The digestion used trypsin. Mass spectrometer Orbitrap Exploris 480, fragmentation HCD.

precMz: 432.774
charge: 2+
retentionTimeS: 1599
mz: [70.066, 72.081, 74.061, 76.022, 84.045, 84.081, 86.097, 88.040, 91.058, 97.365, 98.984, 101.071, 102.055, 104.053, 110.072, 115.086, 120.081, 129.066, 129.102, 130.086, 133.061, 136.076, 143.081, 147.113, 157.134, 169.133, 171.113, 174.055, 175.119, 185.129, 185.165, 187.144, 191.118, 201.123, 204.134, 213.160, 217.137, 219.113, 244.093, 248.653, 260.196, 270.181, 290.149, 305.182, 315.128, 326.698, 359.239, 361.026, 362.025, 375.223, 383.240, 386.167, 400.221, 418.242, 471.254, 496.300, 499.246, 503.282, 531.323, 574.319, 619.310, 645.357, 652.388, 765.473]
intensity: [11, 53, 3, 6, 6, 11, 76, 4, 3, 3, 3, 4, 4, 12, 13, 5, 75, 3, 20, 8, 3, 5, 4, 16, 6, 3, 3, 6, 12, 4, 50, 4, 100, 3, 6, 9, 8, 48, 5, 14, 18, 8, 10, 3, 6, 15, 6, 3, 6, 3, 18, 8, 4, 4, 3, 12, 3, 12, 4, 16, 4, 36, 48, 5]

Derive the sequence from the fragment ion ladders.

The precursor at m/z 432.774 with charge 2+ has a neutral mass of 863.533 Da.

Here is the y series, read from the C-terminus and starting from water plus a proton (19.018):
y1 175.119: +156.101 = R
y3 359.239: +184.120 = a gap that fits A + L/I (order open)
y4 496.300: +137.061 = H
y 652.388: +156.088 = a gap that fits R, or G + V (order open)
y 765.473: +113.085 = L/I
What is left from the last y ion to MH+: 99.07 = V

b series, read from the N-terminus, beginning at a proton (1.007):
b2 213.160: +212.153 = a gap that fits L/I + V (order open)
b3 270.181: +57.021 = G

Given the precursor mass, the b ion at 270.181 and the y ion at 496.300 break bonds that are 99.07 apart: V

The steps fix VLGVH(184.120 Da)R, where a mass stands for residues that they leave open. Any L could be I.

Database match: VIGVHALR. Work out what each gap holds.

184.120: AL, 184.121 by calculation
The whole peptide comes to 863.534 Da, against 863.533 measured.

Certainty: 0.99
Fragment ions: {"imm(L/I)": 86.097, "imm(V)": 72.081, "a2": 185.165, "y6": 652.388, "y7²⁺": 383.240, "y6²⁺": 326.698, "y4²⁺": 248.653, "imm(H)": 110.072, "y4": 496.300, "y1": 175.119, "b2": 213.160, "b3": 270.181, "y3": 359.239, "y7": 765.473}
Further peaks fit a co-eluting peptide: AFAAGADIK (2+), giving y1 147.113, b2 219.113, y2 260.196, b3 290.149, y3 375.223, y5 503.282, y6 574.319, y7 645.357